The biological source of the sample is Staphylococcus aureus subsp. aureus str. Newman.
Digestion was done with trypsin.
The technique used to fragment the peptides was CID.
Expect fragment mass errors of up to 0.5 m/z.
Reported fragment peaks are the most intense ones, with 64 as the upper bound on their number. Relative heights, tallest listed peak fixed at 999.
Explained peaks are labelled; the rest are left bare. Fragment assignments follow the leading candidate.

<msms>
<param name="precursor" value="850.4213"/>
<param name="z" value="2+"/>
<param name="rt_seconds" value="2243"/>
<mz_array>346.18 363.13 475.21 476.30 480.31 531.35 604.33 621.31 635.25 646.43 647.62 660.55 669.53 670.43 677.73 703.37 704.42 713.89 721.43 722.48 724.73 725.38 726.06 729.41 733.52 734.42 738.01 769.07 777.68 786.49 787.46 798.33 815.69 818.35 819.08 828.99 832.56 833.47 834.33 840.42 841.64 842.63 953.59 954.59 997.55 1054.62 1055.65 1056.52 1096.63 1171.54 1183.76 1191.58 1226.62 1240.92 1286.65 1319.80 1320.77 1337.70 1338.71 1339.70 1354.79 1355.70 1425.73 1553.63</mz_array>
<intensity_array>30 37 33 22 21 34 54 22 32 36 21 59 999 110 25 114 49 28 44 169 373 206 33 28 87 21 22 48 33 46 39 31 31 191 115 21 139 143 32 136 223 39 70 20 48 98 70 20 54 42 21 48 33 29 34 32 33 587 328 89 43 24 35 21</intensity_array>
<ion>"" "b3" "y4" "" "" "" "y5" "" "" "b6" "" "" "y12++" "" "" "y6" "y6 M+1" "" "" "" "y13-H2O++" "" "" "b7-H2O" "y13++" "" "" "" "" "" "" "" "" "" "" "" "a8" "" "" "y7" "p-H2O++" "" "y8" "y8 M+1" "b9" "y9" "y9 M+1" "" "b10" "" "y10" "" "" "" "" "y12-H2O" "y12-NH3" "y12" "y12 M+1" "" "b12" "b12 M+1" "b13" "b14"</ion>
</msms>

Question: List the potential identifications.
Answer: YAQPGETLHVEEAQK
Match confidence: high, 99%

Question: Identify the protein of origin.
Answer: Ribokinase (rbsK, A0A0H3KDR5), residues 22 to 36.

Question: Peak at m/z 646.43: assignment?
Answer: m/z 646.43 is b6: the first 6 residues (YAQPGE), charge 1+.

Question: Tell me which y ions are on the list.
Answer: y4, y5, y6, y7, y8, y9, y10, y12 and y13.

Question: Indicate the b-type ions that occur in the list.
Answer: b3, b6, b9, b10, b12, b13 and b14.